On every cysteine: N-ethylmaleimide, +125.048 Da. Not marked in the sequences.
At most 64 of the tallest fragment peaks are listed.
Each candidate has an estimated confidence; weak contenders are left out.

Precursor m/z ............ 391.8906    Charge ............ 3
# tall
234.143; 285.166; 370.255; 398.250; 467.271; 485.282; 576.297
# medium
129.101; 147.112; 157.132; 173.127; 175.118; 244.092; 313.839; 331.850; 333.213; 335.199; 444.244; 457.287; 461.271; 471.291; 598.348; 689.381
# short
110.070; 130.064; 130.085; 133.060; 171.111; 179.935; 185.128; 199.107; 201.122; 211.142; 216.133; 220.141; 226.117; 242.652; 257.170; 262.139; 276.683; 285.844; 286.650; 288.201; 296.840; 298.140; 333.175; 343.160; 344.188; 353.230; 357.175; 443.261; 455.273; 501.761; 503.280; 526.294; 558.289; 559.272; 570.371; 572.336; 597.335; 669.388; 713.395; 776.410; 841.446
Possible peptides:
  RAGLSIDQVSK (99%)
Calculated mass: 1172.6513 Da
Share of listed intensity explained: 69%
Bonds covered: 8 of 10
Peak labels:
129.101  y_1-H2O+
130.085  y_1-NH3+
147.112  y_1+
171.111  int. GL
173.127  int. LS-CO
201.122  int. LS
216.133  y_2-H2O+
234.143  y_2+
244.092  int. DQ
257.170  a_3+
285.166  b_3+
333.213  y_3+
343.160  int. DQV
357.175  int. IDQ
370.255  a_4+
398.250  b_4+
443.261  y_4-H2O+
444.244  y_4-NH3+
457.287  a_5+
461.271  y_4+
467.271  b_5-H2O+
485.282  b_5+
558.289  y_5-H2O+
559.272  y_5-NH3+
576.297  y_5+
689.381  y_6+
713.395  b_7+
776.410  y_7+
841.446  b_8+

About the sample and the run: Species listed for the study: Yarrowia lipolytica and Rhodotorula toruloides. Conditions of this sample: strain: IFO0880; material: cells; method: label-free data-dependent acquisition, Orbitrap Fusion Lumos. Digestion: trypsin. The peptide ions were fragmented by HCD.